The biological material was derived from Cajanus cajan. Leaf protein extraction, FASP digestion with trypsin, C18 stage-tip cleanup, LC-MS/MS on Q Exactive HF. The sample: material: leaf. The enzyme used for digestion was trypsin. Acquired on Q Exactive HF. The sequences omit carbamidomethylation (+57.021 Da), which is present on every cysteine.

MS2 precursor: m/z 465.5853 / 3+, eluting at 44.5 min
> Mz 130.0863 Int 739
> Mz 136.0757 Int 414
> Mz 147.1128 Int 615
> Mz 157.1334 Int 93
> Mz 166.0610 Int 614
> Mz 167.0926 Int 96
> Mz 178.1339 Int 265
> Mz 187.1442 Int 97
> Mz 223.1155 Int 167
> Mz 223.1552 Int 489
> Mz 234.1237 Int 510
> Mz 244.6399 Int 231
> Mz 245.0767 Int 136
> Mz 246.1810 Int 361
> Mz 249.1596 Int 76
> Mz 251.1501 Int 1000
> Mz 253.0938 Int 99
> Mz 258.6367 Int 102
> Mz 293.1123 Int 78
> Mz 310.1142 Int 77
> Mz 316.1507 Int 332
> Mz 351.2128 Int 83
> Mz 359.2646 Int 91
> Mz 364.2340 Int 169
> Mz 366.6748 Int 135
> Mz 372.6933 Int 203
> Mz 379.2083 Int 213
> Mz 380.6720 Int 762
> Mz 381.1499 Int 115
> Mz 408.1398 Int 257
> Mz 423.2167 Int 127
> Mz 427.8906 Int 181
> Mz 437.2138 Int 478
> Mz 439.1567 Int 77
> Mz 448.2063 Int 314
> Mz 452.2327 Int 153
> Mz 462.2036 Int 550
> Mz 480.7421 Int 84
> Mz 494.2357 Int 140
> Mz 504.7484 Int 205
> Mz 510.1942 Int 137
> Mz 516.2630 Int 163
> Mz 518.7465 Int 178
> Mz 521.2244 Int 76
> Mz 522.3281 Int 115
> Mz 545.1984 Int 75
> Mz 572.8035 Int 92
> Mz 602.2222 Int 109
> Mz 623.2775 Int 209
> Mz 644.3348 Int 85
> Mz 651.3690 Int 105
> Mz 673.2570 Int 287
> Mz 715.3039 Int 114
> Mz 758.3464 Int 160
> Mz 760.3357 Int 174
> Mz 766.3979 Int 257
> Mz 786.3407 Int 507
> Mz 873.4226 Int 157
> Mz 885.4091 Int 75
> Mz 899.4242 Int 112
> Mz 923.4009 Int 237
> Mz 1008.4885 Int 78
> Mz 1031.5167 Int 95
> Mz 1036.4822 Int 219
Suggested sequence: IHLAGHDEYIVK (0.99)
Elemental formula: C64H99N17O18
Matched intensity: 52%
Bond coverage: 11 of 11
Source protein: Ketol-acid reductoisomerase, chloroplastic (KK1_028645, A0A151S497)
Protein positions: 76-87
Residues the ladder does not order: none
Annotation:
- b2, 251.15
- y1-NH3, 130.09
- y1, 147.11
- a2, 223.16
- b8++, 437.21
- immonium Y, 136.08
- y2, 246.18
- y6, 766.40
- internal-DEY, 408.14
- b9, 1036.48
- internal-HLAG, 379.21
- b7++, 372.69
- y11+++, 427.89
- b9++, 518.75
- b3, 364.23
- y9++, 516.26
- b8, 873.42
- y7++, 452.23
- internal-DE, 245.08
- y4, 522.33
- internal-AGHD, 381.15
- y5, 651.37
- internal-HD, 253.09
- y9, 1031.52
- y10++, 572.80
- y3, 359.26
- y8++, 480.74
- a9, 1008.49
- internal-EY, 293.11
- internal-GHD, 310.11
- internal-GHDE, 439.16
- internal-DEYI, 521.22
- internal-HDEY, 545.20